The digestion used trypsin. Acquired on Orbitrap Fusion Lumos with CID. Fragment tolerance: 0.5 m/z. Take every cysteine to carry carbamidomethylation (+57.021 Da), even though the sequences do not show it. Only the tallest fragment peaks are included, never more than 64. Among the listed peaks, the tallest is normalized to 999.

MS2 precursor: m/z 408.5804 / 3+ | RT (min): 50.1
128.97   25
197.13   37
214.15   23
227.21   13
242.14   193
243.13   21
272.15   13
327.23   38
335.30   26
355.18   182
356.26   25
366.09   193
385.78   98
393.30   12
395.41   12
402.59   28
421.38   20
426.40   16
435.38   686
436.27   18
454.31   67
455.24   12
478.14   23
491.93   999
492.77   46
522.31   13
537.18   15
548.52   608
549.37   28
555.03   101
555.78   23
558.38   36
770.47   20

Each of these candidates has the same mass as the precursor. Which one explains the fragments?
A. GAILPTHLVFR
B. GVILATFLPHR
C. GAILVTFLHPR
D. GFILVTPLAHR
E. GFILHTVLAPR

C, i.e. GAILVTFLHPR. Tally of matched b and y ions: 8 for A, 8 for B, 13 for C, 0 for D and 3 for E.

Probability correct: 99%
Fragment annotation: y5++ (335.30), y6+ (770.47), y6++ (385.78), y7++ (435.38), y8++ (491.93), y9++ (548.52), y9+++ (366.09), b2+ (128.97), b3+ (242.14), b4+ (355.18), b5+ (454.31), a3+ (214.15), parent-H2O+++ (402.59), b4+ isotope (356.26), b5+ isotope (455.24)